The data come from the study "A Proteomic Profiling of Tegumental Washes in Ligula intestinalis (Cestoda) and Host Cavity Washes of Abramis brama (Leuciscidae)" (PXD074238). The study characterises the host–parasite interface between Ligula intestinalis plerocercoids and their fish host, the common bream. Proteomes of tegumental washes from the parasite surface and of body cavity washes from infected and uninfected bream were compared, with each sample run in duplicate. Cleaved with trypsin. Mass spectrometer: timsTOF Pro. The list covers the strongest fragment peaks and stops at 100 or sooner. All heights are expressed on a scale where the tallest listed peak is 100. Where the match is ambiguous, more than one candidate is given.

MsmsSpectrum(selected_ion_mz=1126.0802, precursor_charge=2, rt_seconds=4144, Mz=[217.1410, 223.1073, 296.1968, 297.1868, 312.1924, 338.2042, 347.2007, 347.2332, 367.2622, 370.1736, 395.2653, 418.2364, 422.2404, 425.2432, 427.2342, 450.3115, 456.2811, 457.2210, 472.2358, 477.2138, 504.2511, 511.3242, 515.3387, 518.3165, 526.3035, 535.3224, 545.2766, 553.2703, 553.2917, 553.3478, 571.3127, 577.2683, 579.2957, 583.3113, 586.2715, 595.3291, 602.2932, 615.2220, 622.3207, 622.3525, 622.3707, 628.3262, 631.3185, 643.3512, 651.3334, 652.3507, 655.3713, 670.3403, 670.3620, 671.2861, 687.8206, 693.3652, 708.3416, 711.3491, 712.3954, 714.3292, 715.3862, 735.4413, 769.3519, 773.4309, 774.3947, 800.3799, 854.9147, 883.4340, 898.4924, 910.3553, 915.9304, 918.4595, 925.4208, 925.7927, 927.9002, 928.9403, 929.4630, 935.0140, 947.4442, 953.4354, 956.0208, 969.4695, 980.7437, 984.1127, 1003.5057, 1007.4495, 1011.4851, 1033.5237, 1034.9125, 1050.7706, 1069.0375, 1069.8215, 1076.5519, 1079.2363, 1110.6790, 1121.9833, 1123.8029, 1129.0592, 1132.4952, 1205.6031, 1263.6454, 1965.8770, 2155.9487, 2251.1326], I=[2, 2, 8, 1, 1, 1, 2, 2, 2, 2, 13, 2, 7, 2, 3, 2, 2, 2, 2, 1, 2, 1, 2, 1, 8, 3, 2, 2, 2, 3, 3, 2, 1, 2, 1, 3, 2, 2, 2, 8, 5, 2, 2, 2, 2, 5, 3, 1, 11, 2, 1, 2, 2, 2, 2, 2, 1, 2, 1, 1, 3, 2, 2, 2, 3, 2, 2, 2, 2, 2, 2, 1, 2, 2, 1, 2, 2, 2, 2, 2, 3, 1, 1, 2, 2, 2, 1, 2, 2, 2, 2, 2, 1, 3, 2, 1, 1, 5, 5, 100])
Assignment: VPVVMGSPDDVQEYISIFQK
P(correct): 0.99
Precursor error: +9.6 ppm | Share of listed intensity explained: 52% | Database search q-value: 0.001 | Precursor neutral mass: 2250.146 Da | Order taken from the database: P2-V3, G6-S7, P8-E13, F18-K20
Fragment assignments: 296.20 is b3; 395.27 is b4; 422.24 is y3; 427.23 is internal PVVM; 526.30 is b5; 535.32 is y4; 622.35 is y5; 652.35 is b7-H2O; 670.36 is b7; 735.44 is y6; 854.91 is y15-NH3++; 898.49 is y7; 928.94 is y16++; 969.47 is y17-H2O++; 1076.55 is y19++; 2251.13 is p